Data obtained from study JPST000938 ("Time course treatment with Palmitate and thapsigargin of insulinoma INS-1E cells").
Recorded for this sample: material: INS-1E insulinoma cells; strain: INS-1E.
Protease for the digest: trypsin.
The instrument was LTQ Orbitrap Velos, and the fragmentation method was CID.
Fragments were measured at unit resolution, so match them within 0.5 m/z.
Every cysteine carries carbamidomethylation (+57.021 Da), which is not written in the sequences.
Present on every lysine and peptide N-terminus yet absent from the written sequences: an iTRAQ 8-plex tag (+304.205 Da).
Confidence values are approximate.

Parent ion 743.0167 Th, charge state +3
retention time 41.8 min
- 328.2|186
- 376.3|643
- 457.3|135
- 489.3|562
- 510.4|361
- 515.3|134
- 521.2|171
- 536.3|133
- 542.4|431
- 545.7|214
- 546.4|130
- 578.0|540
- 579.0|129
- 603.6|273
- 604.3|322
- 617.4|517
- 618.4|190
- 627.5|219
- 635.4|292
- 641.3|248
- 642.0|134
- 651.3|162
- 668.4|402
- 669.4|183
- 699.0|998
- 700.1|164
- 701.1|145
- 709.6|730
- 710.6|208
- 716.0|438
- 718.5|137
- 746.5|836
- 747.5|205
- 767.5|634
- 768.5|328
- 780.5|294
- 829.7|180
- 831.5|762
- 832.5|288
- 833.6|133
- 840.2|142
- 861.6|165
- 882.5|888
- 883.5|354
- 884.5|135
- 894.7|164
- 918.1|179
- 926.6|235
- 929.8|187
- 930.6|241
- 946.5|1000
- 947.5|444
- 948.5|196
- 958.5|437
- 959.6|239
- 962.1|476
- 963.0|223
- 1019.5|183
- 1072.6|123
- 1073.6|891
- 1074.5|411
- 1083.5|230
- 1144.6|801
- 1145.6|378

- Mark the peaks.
  m/z 521.2: y4
m/z 668.4: y5 +F
m/z 831.5: y6 +Y
m/z 946.5: y7 +D
m/z 1083.5: y8 +H
m/z 542.4: y8++
m/z 578.0: y9++ +A
m/z 635.4: y10++ +D
m/z 926.6: y15++
m/z 376.3: b1 +A
m/z 489.3: b2 +I
m/z 617.4: b3 +Q
m/z 746.5: b4 +E
m/z 958.5: b6 +PD
m/z 1073.6: b7 +D
m/z 1144.6: b8 +A
m/z 641.3: b9++ +H
m/z 699.0: b10++ +D
m/z 780.5: b11++ +Y
m/z 918.1: b13++ +FQ
m/z 718.5: a4
m/z 618.4: b3 isotope
m/z 669.4: y5 isotope
m/z 747.5: b4 isotope
m/z 832.5: y6 isotope
m/z 947.5: y7 isotope
m/z 959.6: b6 isotope
m/z 1074.5: b7 isotope
m/z 1145.6: b8 isotope

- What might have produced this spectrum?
  AIQEPDDAHDYFQM(ox)AR
Confidence: near certain, 99%